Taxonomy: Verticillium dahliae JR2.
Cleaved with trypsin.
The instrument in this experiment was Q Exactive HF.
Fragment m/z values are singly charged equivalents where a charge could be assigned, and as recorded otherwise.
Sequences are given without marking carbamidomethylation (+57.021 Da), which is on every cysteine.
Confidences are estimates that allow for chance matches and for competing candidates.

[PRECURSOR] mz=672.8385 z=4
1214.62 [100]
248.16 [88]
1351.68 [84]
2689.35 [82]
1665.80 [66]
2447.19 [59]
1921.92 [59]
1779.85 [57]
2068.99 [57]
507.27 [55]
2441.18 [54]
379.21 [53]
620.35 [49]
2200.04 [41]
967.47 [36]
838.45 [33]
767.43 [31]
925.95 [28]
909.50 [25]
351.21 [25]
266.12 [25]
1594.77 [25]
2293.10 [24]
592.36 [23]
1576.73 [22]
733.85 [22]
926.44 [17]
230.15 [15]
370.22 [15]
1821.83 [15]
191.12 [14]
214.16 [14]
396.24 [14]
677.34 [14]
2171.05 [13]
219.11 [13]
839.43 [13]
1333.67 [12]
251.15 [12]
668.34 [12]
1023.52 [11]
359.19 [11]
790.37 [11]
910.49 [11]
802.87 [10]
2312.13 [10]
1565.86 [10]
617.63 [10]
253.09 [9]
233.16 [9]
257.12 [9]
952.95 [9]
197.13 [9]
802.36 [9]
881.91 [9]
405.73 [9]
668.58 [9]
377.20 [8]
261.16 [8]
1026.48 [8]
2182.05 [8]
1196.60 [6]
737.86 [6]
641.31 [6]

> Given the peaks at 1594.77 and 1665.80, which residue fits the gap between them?
Delta = 71.03; match: alanine (A) (residue mass 71.04).

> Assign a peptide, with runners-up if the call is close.
  GAIHQIFAANAQDHPDRPCVIETK (confident, 99%)

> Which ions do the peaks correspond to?
y2 248.16, y3 377.20, y10 1214.62, y11 1351.68, y12 2+ 733.85, y13 1594.77, y14 1665.80, y15 1779.85, y16 2+ 925.95, y16 3+ 617.63, y17 1921.92, y17 3+ 641.31, y18 2068.99, y19 2182.05, y21 2447.19, b4 379.21, b5 507.27, b6 620.35, b7 767.43, b8 838.45, b9 909.50, b14 2+ 737.86, b21 2312.13, b22 2441.18, y2-H2O 230.15, y3-H2O 359.19, y10-H2O 1196.60, y11-H2O 1333.67, y13-H2O 1576.73, y15-NH3 2+ 881.91, y17-NH3 2+ 952.95, y18-NH3 2+ 1026.48, y20-NH3 2293.10, a3 214.16, a4 351.21, a6 592.36, precursor-H2O 4+ 668.34, precursor-NH3 4+ 668.58, internal-FA-CO 191.12, internal-FA 219.11, internal-IF-CO 233.16, internal-IH 251.15, internal-DH 253.09, internal-AAN 257.12, internal-IF 261.16, internal-HQ 266.12

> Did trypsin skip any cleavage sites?
None present.